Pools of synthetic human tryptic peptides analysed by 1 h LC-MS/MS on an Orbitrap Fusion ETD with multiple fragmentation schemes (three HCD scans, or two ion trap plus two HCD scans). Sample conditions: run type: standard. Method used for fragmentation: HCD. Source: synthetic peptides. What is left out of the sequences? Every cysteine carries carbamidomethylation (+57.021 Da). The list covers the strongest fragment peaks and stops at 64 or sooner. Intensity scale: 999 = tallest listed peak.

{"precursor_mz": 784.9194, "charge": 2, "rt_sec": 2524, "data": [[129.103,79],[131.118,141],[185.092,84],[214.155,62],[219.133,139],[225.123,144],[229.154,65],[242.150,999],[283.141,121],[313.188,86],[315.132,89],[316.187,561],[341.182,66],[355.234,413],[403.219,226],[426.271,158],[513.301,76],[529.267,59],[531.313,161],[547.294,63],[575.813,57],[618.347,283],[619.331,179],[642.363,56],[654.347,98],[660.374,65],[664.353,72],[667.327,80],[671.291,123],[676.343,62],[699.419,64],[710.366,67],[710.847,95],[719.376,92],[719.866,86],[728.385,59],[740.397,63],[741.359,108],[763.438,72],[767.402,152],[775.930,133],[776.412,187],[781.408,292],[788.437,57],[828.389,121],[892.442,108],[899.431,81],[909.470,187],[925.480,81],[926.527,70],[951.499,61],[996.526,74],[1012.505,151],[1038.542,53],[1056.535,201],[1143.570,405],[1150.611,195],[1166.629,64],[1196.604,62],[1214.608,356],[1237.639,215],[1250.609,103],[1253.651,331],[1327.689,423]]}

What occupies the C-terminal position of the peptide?
L/I = leucine or isoleucine.

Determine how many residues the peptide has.
Residue count: 14.

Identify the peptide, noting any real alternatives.
LQLASFQYSKSPSL (0.99)

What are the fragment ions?
185.092 internal SP, 214.155 a2, 219.133 y2, 225.123 b2-17, 242.150 b2, 313.188 internal QLA, 316.187 y3, 355.234 b3, 403.219 y4, 426.271 b4, 513.301 b5, 531.313 y5, 618.347 y6, 642.363 b6-18, 660.374 b6, 664.353 y12^2+, 710.366 b13-18^2+, 719.376 b13^2+, 719.866 y13-17^2+, 728.385 y13^2+, 776.412 precursor-17^2+, 781.408 y7, 788.437 b7, 892.442 y8-17, 909.470 y8, 951.499 b8, 1056.535 y9, 1143.570 y10, 1166.629 b10, 1196.604 y11-18, 1214.608 y11, 1253.651 b11, 1327.689 y12

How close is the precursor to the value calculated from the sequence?
The calculated m/z equals 784.9196; accordingly, the error equals -0.2 ppm.

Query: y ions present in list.
y2, y3, y4, y5, y6, y7, y8, y9, y10, y11, y12 and y13.

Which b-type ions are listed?
b2, b3, b4, b5, b6, b7, b8, b10, b11 and b13.

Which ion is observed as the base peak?
The ion observed at m/z 242.150 is b2. It represents the first 2 residues (LQ), charge 1+.